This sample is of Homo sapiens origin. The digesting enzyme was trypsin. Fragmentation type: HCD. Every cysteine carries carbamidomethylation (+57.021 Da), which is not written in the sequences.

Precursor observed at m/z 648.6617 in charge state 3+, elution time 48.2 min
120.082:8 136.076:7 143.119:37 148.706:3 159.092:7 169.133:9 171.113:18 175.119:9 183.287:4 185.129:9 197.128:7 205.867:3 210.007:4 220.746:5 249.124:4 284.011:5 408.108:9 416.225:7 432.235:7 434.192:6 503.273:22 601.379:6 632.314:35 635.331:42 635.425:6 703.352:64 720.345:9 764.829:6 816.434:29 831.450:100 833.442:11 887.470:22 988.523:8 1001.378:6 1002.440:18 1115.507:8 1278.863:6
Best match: [+42.0106]-KQCQQLQTAIAEAEQR (confidence 0.90)
Precursor mass error: +5.2 ppm
Explained intensity: 43%
Backbone bonds with an ion: 8 of 15
From protein: Keratin, type II cytoskeletal 79 (KRT79, Q5XKE5)
Assigned peaks:
175.119 → y1
503.273 → y4
632.314 → y5
703.352 → y6
816.434 → y7
887.470 → y8
988.523 → y9
171.113 → b1
143.119 → a1